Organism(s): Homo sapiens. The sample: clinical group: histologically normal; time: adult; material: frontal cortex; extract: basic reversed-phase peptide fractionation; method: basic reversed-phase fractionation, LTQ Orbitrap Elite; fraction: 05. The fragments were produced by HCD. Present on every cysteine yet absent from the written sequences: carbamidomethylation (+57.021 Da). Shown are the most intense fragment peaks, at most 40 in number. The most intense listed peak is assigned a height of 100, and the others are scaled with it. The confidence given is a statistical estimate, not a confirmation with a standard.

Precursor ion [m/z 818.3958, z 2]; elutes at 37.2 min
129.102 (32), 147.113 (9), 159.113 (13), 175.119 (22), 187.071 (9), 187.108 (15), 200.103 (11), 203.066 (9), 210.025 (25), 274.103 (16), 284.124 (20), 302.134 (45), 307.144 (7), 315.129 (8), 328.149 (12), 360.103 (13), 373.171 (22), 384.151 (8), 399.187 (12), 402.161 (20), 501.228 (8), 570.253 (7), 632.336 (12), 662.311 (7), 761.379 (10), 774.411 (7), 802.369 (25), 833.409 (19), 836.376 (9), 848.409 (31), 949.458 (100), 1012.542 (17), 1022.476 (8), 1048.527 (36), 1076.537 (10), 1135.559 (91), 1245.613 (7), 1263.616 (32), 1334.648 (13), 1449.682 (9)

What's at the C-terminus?
L/I (leucine or isoleucine).

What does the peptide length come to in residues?
15 residues long.

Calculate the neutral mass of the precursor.
Mass (neutral) 1634.777 Da, computed as (m/z − 1.00728) × 2.

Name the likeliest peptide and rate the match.
VSN[+0.9840]AQSVTSERETNI 99%

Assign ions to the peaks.
949.458 -> y8+; 1135.559 -> y10+; 302.134 -> b3+; 1048.527 -> y9+; 1263.616 -> y11+; 848.409 -> y7+; 373.171 -> b4+; 284.124 -> b3-H2O+; 402.161 -> int(SN[+0.9840]AQ); 274.103 -> int(SN[+0.9840]A); 187.108 -> b2+; 1334.648 -> y12+; 159.113 -> a2+; 632.336 -> y5+; 200.103 -> int(AQ); 761.379 -> y6+; 203.066 -> int(SN[+0.9840]); 1449.682 -> y13+; 187.071 -> int(N[+0.9840]A); 315.129 -> int(N[+0.9840]AQ); 501.228 -> b5+; 1245.613 -> y11-H2O+; 570.253 -> b6-H2O+